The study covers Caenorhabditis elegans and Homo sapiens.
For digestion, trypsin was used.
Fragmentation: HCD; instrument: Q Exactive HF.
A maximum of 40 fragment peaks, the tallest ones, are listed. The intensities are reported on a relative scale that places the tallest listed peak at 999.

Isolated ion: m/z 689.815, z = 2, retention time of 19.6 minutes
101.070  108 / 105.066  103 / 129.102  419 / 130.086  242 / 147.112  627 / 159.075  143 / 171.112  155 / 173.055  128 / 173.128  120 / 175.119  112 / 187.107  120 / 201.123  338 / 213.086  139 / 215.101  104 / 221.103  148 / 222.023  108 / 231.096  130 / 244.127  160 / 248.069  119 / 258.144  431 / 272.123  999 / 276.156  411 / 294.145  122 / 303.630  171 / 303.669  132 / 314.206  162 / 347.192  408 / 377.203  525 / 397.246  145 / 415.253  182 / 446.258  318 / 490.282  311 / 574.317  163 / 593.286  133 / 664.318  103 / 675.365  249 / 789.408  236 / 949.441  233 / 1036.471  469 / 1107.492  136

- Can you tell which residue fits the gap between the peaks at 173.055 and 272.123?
  The peaks are 99.068 apart, matching valine (V) with residue mass 99.068.

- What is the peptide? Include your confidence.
  GDVASC[Carbamidomethyl]NTQVAEK
Reliability: very strong, 99%

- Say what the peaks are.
  y1+ (147.11); y2+ (276.16); y3+ (347.19); y4+ (446.26); y5+ (574.32); y6+ (675.37); y7+ (789.41); y8+ (949.44); y9+ (1036.47); b2+ (173.06); b3+ (272.12); y1-H2O+ (129.10); y1-NH3+ (130.09); y2-H2O+ (258.14); a3+ (244.13); internal-AS (159.08); internal-VA (171.11); internal-DV-CO (187.11); internal-DV (215.10); internal-SC[Carbamidomethyl] (248.07); Q immonium (101.07)